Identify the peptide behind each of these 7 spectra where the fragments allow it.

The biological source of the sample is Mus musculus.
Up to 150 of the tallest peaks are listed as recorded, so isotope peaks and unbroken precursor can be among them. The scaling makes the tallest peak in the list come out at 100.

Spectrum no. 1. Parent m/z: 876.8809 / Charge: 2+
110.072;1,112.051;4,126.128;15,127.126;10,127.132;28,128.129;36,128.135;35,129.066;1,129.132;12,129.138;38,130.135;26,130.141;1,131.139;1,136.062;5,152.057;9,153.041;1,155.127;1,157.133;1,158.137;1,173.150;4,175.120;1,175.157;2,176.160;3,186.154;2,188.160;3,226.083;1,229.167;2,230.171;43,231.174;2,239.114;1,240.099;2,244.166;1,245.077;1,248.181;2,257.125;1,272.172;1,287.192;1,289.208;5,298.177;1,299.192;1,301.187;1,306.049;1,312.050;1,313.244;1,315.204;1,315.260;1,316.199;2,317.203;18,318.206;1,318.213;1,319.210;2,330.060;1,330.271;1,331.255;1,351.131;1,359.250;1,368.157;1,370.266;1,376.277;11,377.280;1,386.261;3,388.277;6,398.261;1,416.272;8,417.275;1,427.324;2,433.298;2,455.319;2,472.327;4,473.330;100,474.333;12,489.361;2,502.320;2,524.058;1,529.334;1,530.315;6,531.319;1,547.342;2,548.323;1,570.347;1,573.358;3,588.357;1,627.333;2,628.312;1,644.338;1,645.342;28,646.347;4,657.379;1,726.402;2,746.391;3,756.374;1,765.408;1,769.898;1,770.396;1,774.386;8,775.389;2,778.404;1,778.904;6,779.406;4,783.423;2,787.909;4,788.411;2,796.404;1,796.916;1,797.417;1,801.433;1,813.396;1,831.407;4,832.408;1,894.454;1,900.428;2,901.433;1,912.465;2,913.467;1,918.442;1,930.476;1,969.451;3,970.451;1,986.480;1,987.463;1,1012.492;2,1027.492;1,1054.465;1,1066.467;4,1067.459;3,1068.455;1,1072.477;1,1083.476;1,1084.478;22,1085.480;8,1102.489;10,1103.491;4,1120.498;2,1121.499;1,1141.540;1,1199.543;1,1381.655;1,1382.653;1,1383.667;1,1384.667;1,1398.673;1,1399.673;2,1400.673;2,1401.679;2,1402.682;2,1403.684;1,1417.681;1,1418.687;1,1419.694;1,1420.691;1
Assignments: 376.277 y1, 473.330 y2, 588.357 y3, 317.203 b1, 416.272 b2, 530.315 b3, 645.342 b4, 774.386 b5, 831.407 b6, 359.250 y1-NH3, 455.319 y2-H2O, 570.347 y3-H2O, 657.379 y4-H3PO4, 398.261 b2-H2O, 627.333 b4-H2O, 628.312 b4-NH3, 756.374 b5-H2O, 813.396 b6-H2O, 900.428 b7-H3PO4, 289.208 a1, 388.277 a2, 502.320 a3, 746.391 a5, 245.077 internal DE, 230.171 intact tag, 126.128 reporter, 127.126 reporter, 127.132 reporter, 128.129 reporter, 128.135 reporter, 129.132 reporter, 129.138 reporter, 130.135 reporter, 130.141 reporter, 131.139 reporter, 231.174 intact tag isotope, 318.206 b1 isotope, 377.280 y1 isotope, 417.275 b2 isotope, 474.333 y2 isotope, 531.319 b3 isotope, 646.347 b4 isotope, 775.389 b5 isotope, 832.408 b6 isotope, 901.433 b7-H3PO4 isotope
Suggested sequence: [TMT6plex]-SVNDEGS[Phospho]S[Phospho]DPK[TMT6plex] (99%)
Mods: a TMT 6/10/11-plex tag on the N-terminus, phosphorylation on S7, phosphorylation on S8 and a TMT 6/10/11-plex tag on K11; Elemental formula: C60[13C]8H113N15[15N]2O32P2; Mass error: +2.9 ppm

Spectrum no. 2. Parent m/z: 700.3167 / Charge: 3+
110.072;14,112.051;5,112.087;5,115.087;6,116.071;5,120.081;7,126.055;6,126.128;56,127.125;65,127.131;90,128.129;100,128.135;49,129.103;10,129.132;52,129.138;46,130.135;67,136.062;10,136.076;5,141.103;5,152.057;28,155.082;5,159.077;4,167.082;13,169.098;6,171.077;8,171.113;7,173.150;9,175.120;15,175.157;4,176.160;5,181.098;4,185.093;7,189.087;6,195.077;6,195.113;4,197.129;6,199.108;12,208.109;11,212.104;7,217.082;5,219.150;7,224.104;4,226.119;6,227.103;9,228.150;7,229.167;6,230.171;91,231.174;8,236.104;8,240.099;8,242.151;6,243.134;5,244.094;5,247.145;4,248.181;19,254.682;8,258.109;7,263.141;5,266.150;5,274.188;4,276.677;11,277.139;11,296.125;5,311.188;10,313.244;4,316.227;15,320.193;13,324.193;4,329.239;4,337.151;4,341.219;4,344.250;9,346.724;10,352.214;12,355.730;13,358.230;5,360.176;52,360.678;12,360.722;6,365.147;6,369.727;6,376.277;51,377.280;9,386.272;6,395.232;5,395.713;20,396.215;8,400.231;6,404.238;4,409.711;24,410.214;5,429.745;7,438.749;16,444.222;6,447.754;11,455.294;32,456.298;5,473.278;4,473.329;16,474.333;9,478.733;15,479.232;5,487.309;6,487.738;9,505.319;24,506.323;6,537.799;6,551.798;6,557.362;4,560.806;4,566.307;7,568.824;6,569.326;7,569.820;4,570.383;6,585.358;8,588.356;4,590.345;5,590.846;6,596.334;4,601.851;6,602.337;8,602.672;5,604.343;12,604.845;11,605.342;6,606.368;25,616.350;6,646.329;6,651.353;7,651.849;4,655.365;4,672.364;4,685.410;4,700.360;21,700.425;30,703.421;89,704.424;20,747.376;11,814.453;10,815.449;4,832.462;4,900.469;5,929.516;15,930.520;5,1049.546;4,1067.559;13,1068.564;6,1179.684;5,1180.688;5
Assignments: 376.277 y1, 505.319 y2, 606.368 y3, 703.421 y4, 352.214 y4++, 832.462 y5, 929.516 y6, 386.272 b1, 277.139 b2++, 487.309 y2-H2O, 588.356 y3-H2O, 685.410 y4-H2O, 814.453 y5-H2O, 455.294 b2-H3PO4, 228.150 b2-H3PO4++, 276.677 b3-H3PO4++, 360.176 b4-H3PO4++, 409.711 b5-H3PO4++, 112.087 imm(R-NH3), 230.171 intact tag, 126.128 reporter, 127.125 reporter, 127.131 reporter, 128.129 reporter, 128.135 reporter, 129.132 reporter, 129.138 reporter, 130.135 reporter, 231.174 intact tag isotope, 360.678 b4-H3PO4++ isotope, 377.280 y1 isotope, 410.214 b5-H3PO4++ isotope, 456.298 b2-H3PO4 isotope, 506.323 y2 isotope, 704.424 y4 isotope, 815.449 y5-H2O isotope, 930.520 y6 isotope
Suggested sequence: [TMT6plex]-RS[Phospho]PS[Phospho]VSS[Phospho]PEPTEK[TMT6plex] (65%); alternatively [TMT6plex]-RS[Phospho]PS[Phospho]VS[Phospho]SPEPTEK[TMT6plex] (25%); alternatively [TMT6plex]-RS[Phospho]PSVS[Phospho]S[Phospho]PEPTEK[TMT6plex] (10%)

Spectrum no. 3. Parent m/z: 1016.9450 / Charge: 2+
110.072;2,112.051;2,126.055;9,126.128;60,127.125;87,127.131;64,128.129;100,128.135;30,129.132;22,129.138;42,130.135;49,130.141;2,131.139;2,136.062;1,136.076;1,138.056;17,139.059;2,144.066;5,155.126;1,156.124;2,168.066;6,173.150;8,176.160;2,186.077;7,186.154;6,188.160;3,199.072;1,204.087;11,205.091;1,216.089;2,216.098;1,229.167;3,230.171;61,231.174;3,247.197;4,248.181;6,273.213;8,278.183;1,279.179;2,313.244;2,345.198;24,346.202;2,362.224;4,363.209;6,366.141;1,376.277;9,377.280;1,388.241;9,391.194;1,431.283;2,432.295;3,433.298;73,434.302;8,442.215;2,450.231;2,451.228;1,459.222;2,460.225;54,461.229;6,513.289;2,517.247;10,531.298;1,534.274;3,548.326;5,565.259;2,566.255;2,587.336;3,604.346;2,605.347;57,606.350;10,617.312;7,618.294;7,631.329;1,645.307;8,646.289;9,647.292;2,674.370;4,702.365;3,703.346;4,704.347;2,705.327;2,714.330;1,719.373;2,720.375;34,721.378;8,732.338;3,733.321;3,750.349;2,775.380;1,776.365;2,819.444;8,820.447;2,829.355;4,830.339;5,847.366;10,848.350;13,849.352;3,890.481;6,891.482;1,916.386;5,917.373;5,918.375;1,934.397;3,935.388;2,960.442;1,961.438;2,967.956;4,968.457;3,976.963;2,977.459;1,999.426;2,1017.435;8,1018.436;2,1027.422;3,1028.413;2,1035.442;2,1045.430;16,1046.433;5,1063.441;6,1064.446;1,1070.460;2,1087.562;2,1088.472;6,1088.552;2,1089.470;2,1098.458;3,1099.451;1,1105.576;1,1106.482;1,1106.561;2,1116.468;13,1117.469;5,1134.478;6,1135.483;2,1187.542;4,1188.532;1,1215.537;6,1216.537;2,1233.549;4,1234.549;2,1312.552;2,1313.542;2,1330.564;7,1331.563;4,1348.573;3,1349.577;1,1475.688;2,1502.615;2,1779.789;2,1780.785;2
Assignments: 376.277 y1, 433.298 y2, 548.326 y3, 605.347 y4, 720.375 y5, 819.444 y6, 890.481 y7, 345.198 b1, 460.225 b2, 517.247 b3, 645.307 b4, 732.338 b5, 847.366 b6, 531.298 y3-NH3, 587.336 y4-H2O, 702.365 y5-H2O, 703.346 y5-NH3, 1088.552 y9-H3PO4, 1475.688 y13-H3PO4, 442.215 b2-H2O, 714.330 b5-H2O, 829.355 b6-H2O, 830.339 b6-NH3, 916.386 b7-H3PO4, 1045.430 b8-H3PO4, 1116.468 b9-H3PO4, 1215.537 b10-H3PO4, 1330.564 b11-H3PO4, 1502.615 b13-H3PO4, 617.312 a4, 704.347 a5, 967.956 p-H3PO4++, 216.098 internal QS, 230.171 intact tag, 126.128 reporter, 127.125 reporter, 127.131 reporter, 128.129 reporter, 128.135 reporter, 129.132 reporter, 129.138 reporter, 130.135 reporter, 130.141 reporter, 131.139 reporter, 231.174 intact tag isotope, 346.202 b1 isotope, 377.280 y1 isotope, 434.302 y2 isotope, 461.229 b2 isotope, 606.350 y4 isotope, 721.378 y5 isotope, 820.447 y6 isotope, 891.482 y7 isotope, 968.457 p-H3PO4++ isotope, 1046.433 b8-H3PO4 isotope, 1117.469 b9-H3PO4 isotope, 1216.537 b10-H3PO4 isotope, 1331.563 b11-H3PO4 isotope
Suggested sequence: [TMT6plex]-DDGQSDS[Phospho]Q[Deamidated]AVDGDGK[TMT6plex] (75%); alternatively [TMT6plex]-DDGQ[Deamidated]SDS[Phospho]QAVDGDGK[TMT6plex] (25%)

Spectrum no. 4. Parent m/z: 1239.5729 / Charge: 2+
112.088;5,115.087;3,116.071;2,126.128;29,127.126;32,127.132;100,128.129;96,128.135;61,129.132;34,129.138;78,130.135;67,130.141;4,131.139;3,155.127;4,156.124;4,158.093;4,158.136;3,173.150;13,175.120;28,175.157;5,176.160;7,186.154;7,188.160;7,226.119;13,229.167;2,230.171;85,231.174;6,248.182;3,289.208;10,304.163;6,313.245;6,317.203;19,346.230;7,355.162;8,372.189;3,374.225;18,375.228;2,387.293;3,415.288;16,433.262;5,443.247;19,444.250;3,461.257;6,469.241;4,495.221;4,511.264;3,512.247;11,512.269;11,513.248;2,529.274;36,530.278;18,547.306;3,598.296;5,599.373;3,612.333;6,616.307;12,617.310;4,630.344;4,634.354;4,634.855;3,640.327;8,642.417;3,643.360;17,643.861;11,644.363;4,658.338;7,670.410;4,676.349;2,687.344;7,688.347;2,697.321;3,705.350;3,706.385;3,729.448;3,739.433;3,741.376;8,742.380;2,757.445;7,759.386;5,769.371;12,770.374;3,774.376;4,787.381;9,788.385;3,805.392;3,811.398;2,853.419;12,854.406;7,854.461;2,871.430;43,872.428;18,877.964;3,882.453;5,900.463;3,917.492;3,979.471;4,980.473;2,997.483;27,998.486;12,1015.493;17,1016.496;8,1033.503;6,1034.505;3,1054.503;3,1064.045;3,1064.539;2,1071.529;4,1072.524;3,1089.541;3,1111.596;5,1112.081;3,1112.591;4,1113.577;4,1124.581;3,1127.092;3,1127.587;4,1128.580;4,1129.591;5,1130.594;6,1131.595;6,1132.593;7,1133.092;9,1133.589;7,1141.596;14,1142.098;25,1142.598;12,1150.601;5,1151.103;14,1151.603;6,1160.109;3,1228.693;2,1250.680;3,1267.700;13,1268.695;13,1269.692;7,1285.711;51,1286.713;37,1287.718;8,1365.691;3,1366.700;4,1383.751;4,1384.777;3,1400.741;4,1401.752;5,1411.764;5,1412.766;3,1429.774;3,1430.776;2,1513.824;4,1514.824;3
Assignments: 175.120 y1, 304.163 y2, 529.274 y4, 616.307 y5, 687.344 y6, 317.203 b1, 374.225 b2, 461.257 b3, 158.093 y1-NH3, 511.264 y4-H2O, 512.247 y4-NH3, 598.296 y5-H2O, 853.419 y8-H3PO4, 1267.700 y10-H3PO4, 634.354 y10-H3PO4++, 443.247 b3-H2O, 658.338 b5-H3PO4, 787.381 b6-H3PO4, 900.463 b7-H3PO4, 1015.493 b8-H3PO4, 1429.774 b10-H3PO4, 289.208 a1, 346.230 a2, 433.262 a3, 355.162 internal PQE, 112.088 imm(R-NH3), 230.171 intact tag, 126.128 reporter, 127.126 reporter, 127.132 reporter, 128.129 reporter, 128.135 reporter, 129.132 reporter, 129.138 reporter, 130.135 reporter, 130.141 reporter, 131.139 reporter, 231.174 intact tag isotope, 375.228 b2 isotope, 444.250 b3-H2O isotope, 513.248 y4-NH3 isotope, 530.278 y4 isotope, 617.310 y5 isotope, 634.855 y10-H3PO4++ isotope, 688.347 y6 isotope, 788.385 b6-H3PO4 isotope, 1016.496 b8-H3PO4 isotope, 1268.695 y10-H3PO4 isotope, 1269.692 y10-H3PO4 2nd isotope, 1430.776 b10-H3PO4 isotope
Suggested sequence: [TMT6plex]-SGSS[Phospho]QELDGK[TMT6plex]PS[Phospho]ASPQER (45%); alternatively [TMT6plex]-SGS[Phospho]S[Phospho]QELDGK[TMT6plex]PSASPQER (25%); alternatively [TMT6plex]-SGSS[Phospho]QELDGK[TMT6plex]PSAS[Phospho]PQER (15%); alternatively [TMT6plex]-SGS[Phospho]SQELDGK[TMT6plex]PS[Phospho]ASPQER (10%)

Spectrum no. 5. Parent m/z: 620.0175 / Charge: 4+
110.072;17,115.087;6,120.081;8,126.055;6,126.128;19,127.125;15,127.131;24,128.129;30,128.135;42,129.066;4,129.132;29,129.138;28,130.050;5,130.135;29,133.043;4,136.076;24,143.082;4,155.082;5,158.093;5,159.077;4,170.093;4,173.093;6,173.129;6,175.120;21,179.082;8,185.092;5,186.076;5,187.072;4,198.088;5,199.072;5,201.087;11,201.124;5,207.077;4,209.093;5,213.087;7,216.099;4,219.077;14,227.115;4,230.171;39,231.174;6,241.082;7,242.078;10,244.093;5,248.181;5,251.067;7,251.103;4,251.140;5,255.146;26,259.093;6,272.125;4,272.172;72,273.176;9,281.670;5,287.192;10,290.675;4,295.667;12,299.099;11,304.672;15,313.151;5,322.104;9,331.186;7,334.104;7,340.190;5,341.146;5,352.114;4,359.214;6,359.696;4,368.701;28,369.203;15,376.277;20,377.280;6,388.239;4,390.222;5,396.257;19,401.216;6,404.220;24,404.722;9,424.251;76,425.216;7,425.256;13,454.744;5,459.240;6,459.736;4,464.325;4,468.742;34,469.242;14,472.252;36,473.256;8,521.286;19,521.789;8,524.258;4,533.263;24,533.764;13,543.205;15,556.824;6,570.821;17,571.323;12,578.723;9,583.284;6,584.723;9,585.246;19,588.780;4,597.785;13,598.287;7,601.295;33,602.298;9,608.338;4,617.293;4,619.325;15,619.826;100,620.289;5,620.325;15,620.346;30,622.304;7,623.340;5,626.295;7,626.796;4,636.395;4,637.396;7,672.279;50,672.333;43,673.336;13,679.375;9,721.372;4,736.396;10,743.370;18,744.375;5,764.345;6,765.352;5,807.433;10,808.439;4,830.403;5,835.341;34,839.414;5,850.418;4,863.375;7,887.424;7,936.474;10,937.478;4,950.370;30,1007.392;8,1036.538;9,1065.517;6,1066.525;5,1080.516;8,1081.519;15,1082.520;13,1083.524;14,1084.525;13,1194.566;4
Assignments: 175.120 y1, 272.172 y2, 401.216 y3, 472.252 y4, 601.295 y5, 672.333 y6, 743.370 y7, 830.403 y8, 887.424 y9, 287.192 b1, 424.251 b2, 608.338 b4, 304.672 b4++, 679.375 b5, 340.190 b5++, 736.396 b6, 368.701 b6++, 807.433 b7, 404.220 b7++, 936.474 b8, 468.742 b8++, 1065.517 b9, 533.263 b9++, 1194.566 b10, 597.785 b10++, 626.295 b11++, 158.093 y1-NH3, 255.146 y2-NH3, 583.284 y5-H2O, 295.667 b4-H2O++, 331.186 b5-H2O++, 359.696 b6-H2O++, 459.736 b8-H2O++, 524.258 b9-H2O++, 588.780 b10-H2O++, 617.293 b11-H2O++, 396.257 a2, 115.087 internal AA-CO, 129.066 internal AG, 143.082 internal AA, 159.077 internal SA, 173.093 internal AE-CO, 185.092 internal PS, 187.072 internal EG, 198.088 internal SAG-H2O, 201.087 internal AE, 216.099 internal SAG, 241.082 internal EE-H2O, 244.093 internal EGG, 259.093 internal EE, 272.125 internal AAE, 313.151 internal PSAG, 110.072 imm(H), 230.171 intact tag, 126.128 reporter, 127.125 reporter, 127.131 reporter, 128.129 reporter, 128.135 reporter, 129.132 reporter, 129.138 reporter, 130.135 reporter, 231.174 intact tag isotope, 273.176 y2 isotope, 369.203 b6++ isotope, 404.722 b7++ isotope, 425.256 b2 isotope, 469.242 b8++ isotope, 473.256 y4 isotope, 533.764 b9++ isotope, 598.287 b10++ isotope, 602.298 y5 isotope, 626.796 b11++ isotope, 673.336 y6 isotope, 744.375 y7 isotope, 808.439 b7 isotope, 937.478 b8 isotope, 1066.525 b9 isotope
Suggested sequence: [TMT6plex]-GHPSAGAEEEGGS[Phospho]DGSAAEAEPR (90%); alternatively [TMT6plex]-GHPSAGAEEEGGSDGS[Phospho]AAEAEPR (5%)
Mods: a TMT 6/10/11-plex tag on the N-terminus and phosphorylation on S13; Elemental formula: C93[13C]4H151N29[15N]O44P; Mass error: +2.7 ppm

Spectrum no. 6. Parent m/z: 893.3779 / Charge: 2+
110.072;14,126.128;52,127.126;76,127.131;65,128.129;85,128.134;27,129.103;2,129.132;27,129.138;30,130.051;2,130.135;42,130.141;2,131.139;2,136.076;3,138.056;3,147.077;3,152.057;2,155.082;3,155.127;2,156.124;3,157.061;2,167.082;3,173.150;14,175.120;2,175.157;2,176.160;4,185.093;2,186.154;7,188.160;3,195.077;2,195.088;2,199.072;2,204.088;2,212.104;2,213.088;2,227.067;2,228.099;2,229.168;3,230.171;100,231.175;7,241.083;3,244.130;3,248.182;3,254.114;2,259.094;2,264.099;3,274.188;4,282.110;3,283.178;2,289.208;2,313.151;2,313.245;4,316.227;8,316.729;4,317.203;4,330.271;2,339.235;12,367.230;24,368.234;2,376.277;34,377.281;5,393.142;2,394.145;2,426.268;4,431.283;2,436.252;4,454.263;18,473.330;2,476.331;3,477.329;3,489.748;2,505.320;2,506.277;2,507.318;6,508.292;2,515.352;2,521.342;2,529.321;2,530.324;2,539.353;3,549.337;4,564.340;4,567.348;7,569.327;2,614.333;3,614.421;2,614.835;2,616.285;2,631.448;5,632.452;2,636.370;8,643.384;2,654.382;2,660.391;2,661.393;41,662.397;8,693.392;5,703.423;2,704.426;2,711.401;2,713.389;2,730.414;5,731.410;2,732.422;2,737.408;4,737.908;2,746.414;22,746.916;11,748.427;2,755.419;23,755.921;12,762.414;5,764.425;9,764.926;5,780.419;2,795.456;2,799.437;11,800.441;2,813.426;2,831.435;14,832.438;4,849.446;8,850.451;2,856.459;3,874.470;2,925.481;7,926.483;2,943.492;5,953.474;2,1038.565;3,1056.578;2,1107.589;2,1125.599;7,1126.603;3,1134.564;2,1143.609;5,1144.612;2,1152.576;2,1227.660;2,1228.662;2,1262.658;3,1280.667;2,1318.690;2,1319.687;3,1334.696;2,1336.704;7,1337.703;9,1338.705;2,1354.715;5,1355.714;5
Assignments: 376.277 y1, 507.318 y2, 564.340 y3, 661.393 y4, 367.230 b1, 454.263 b2, 567.348 b3, 643.384 y4-H2O, 730.414 y5-H3PO4, 436.252 b2-H2O, 549.337 b3-H2O, 636.370 b4-H3PO4, 693.392 b5-H3PO4, 339.235 a1, 426.268 a2, 539.353 a3, 110.072 imm(H), 230.171 intact tag, 126.128 reporter, 127.126 reporter, 127.131 reporter, 128.129 reporter, 128.134 reporter, 129.132 reporter, 129.138 reporter, 130.135 reporter, 130.141 reporter, 131.139 reporter, 231.175 intact tag isotope, 368.234 b1 isotope, 377.281 y1 isotope, 662.397 y4 isotope, 731.410 y5-H3PO4 isotope, 732.422 y5-H3PO4 2nd isotope
Suggested sequence: [TMT6plex]-HSLS[Phospho]GS[Phospho]S[Phospho]PGMK[TMT6plex] (98%)
Mods: a TMT 6/10/11-plex tag on the N-terminus, phosphorylation on S4, phosphorylation on S6, phosphorylation on S7 and a TMT 6/10/11-plex tag on K11; Elemental formula: C60[13C]8H117N16[15N]2O29P3S; Mass error: +2.0 ppm

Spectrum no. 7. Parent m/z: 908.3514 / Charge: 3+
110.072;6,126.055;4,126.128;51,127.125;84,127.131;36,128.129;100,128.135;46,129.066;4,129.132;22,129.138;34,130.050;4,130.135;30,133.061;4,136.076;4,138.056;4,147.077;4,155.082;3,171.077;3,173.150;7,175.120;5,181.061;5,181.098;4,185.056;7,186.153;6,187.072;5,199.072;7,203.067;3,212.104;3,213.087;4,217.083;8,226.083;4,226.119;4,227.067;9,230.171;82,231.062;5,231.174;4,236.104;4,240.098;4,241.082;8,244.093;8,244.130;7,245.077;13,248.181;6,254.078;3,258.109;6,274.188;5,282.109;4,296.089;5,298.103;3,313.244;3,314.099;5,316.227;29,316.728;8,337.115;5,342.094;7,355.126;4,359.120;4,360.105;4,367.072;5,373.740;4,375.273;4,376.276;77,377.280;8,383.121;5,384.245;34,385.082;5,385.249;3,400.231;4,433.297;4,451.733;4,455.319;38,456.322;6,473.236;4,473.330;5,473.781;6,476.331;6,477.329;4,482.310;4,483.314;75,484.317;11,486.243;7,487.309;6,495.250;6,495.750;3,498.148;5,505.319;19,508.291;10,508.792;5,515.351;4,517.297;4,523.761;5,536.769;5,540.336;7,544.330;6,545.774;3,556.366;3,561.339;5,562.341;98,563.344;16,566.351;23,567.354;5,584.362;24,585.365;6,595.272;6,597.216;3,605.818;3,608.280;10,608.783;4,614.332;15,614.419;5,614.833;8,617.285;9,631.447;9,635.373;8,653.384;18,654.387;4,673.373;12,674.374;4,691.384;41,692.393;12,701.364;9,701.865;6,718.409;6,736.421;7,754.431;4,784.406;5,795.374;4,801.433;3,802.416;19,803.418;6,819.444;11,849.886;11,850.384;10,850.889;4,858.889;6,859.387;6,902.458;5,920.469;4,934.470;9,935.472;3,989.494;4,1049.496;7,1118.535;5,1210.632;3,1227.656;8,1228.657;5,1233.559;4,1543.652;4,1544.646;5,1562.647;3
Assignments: 376.276 y1, 505.319 y2, 562.341 y3, 691.384 y4, 819.444 y5, 934.470 y6, 1049.496 y7, 384.245 b2, 483.314 b3, 584.362 b4, 487.309 y2-H2O, 544.330 y3-H2O, 673.373 y4-H2O, 801.433 y5-H2O, 802.416 y5-NH3, 566.351 b4-H2O, 653.384 b5-H3PO4, 754.431 b6-H3PO4, 455.319 a3, 556.366 a4, 187.072 internal EG, 203.067 internal DD-CO, 217.083 internal ED-CO, 227.067 internal ED-H2O, 231.062 internal DD, 240.098 internal QE-H2O, 244.093 internal DQ, 245.077 internal ED, 258.109 internal QE, 342.094 internal DED-H2O, 359.120 internal DDQ, 360.105 internal DED, 230.171 intact tag, 126.128 reporter, 127.125 reporter, 127.131 reporter, 128.129 reporter, 128.135 reporter, 129.132 reporter, 129.138 reporter, 130.135 reporter, 231.174 intact tag isotope, 377.280 y1 isotope, 385.249 b2 isotope, 456.322 a3 isotope, 484.317 b3 isotope, 563.344 y3 isotope, 567.354 b4-H2O isotope, 585.365 b4 isotope, 654.387 b5-H3PO4 isotope, 674.374 y4-H2O isotope, 692.393 y4 isotope, 803.418 y5-NH3 isotope, 935.472 y6 isotope
Suggested sequence: [TMT6plex]-PGVTS[Phospho]TS[Phospho]DS[Phospho]EDEDDQEGEK[TMT6plex] (60%); alternatively [TMT6plex]-PGVTST[Phospho]S[Phospho]DS[Phospho]EDEDDQEGEK[TMT6plex] (25%); alternatively [TMT6plex]-PGVTS[Phospho]T[Phospho]S[Phospho]DSEDEDDQEGEK[TMT6plex] (5%)